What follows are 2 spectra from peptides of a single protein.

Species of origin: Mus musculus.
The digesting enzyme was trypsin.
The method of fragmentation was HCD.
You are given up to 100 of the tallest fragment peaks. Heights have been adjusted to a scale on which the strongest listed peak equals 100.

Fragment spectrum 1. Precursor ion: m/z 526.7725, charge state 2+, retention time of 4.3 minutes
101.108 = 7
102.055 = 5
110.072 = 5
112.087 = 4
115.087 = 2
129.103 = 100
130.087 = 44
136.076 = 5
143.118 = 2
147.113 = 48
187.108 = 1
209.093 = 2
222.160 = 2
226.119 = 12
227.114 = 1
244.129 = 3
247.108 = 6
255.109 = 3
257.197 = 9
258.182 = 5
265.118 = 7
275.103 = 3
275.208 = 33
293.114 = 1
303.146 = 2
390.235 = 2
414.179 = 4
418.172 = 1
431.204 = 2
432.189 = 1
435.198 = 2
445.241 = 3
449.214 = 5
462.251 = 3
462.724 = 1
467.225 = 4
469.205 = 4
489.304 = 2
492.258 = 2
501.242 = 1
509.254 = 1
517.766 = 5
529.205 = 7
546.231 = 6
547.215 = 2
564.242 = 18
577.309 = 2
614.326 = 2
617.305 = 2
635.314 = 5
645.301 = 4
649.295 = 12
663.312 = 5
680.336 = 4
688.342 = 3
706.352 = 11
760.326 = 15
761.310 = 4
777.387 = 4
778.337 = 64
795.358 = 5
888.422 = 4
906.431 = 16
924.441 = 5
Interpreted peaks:
147.113 → y1 +K
275.208 → y2 +K
390.235 → y3 +D
489.304 → y4 +V
462.251 → y7++ +YRD
293.114 → b2 +EY
449.214 → b3 +R
564.242 → b4 +D
663.312 → b5 +V
778.337 → b6 +D
906.431 → b7 +K
129.103 → y1-H2O
130.087 → y1-NH3
257.197 → y2-H2O
258.182 → y2-NH3
275.103 → b2-H2O
431.204 → b3-H2O
432.189 → b3-NH3
546.231 → b4-H2O
547.215 → b4-NH3
645.301 → b5-H2O
760.326 → b6-H2O
761.310 → b6-NH3
888.422 → b7-H2O
102.055 → a1
265.118 → a2
635.314 → a5
517.766 → p-H2O++
244.129 → int DK
435.198 → int YRD
101.108 → Imm-K
112.087 → Imm-R-NH3
136.076 → Imm-Y
Interpretation: EYRDVDKK (confidence 0.99)

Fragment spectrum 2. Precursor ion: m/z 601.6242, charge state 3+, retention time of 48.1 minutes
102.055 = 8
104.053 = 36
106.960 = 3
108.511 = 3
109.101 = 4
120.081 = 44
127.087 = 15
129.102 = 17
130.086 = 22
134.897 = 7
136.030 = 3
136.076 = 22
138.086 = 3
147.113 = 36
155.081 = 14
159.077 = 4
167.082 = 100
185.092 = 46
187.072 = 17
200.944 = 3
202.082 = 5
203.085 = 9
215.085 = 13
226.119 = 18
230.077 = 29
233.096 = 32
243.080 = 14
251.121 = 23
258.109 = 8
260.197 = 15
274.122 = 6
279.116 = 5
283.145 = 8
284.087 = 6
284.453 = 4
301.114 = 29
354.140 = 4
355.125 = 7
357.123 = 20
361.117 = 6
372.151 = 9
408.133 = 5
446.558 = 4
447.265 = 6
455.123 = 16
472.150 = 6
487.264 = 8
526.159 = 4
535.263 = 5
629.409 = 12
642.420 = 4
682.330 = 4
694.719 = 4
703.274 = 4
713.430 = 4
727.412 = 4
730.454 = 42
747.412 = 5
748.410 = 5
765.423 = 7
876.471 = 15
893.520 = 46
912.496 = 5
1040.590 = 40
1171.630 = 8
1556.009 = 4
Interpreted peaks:
147.113 → y1 +K
260.197 → y2 +L
629.409 → y5 +NRV
730.454 → y6 +T
893.520 → y7 +Y
447.265 → y7++
1040.590 → y8 +F
1171.630 → y9 +M
129.102 → y1-H2O
130.086 → y1-NH3
713.430 → y6-NH3
243.080 → b2-H2O
357.123 → b3-H2O
472.150 → b4-H2O
102.055 → a1
233.096 → a2
159.077 → int DA-CO
187.072 → int DA
202.082 → int ND-CO
203.085 → int AM
230.077 → int ND
251.121 → int MF-CO
258.109 → int DAA
274.122 → int AAM
279.116 → int MF
301.114 → int NDA
361.117 → int MND
372.151 → int NDAA
535.263 → int YTNR
104.053 → Imm-M
120.081 → Imm-F
136.076 → Imm-Y
Interpretation: EMNDAAMFYTNRVLK (confidence 0.99)

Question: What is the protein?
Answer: Adenylyl cyclase-associated protein 1 (Cap1, P40124).

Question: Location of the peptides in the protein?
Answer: EMNDAAMFYTNRVLK (155-169), EYRDVDKK (170-177).

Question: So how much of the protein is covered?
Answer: Covered residues: 23/474 (5%).